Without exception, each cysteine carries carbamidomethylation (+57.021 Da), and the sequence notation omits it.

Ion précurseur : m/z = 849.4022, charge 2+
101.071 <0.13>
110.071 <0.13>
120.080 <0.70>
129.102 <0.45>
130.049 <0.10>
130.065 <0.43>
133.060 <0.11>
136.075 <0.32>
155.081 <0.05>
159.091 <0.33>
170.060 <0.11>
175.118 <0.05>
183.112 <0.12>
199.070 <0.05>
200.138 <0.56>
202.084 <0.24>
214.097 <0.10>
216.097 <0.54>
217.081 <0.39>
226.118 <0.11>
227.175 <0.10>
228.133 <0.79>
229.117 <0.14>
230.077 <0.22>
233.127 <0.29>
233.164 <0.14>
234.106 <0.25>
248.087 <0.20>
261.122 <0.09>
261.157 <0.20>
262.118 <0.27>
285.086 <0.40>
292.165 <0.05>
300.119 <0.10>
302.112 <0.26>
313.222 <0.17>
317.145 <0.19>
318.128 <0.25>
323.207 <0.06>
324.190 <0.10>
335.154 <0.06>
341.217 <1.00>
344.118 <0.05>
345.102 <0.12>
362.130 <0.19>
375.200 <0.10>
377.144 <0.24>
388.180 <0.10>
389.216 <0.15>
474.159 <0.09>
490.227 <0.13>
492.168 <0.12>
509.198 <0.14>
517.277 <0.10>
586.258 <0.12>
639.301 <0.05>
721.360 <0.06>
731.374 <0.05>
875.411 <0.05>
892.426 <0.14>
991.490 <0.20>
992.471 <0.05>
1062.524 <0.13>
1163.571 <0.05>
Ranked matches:
1. WDPYKQGFGNVATNT (tentative)
Peak annotations:
immonium Q 101.071
immonium F 120.080
immonium Y 136.075
immonium W 159.091
y2-H2O+ 216.097
y2-NH3+ 217.081
y2+ 234.106
GFG internal 262.118
b2+ 302.112
y3-H2O+ 317.145
y3-NH3+ 318.128
y3+ 335.154
y4-H2O+ 388.180
PYK internal 389.216
PYKQ internal 517.277
b7+ 875.411

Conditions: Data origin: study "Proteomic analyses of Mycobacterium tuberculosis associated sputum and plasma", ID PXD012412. Species in the dataset: Mycobacterium tuberculosis and Homo sapiens. Proteomic survey of sputum and blood plasma from people with active tuberculosis, latent tuberculosis and healthy individuals, aiming to find biomarkers that distinguish infection outcomes. Sample details: extract: FASP tryptic digest. For digestion, trypsin was used. The fragmentation method was HCD, and the measurements were made on Q Exactive.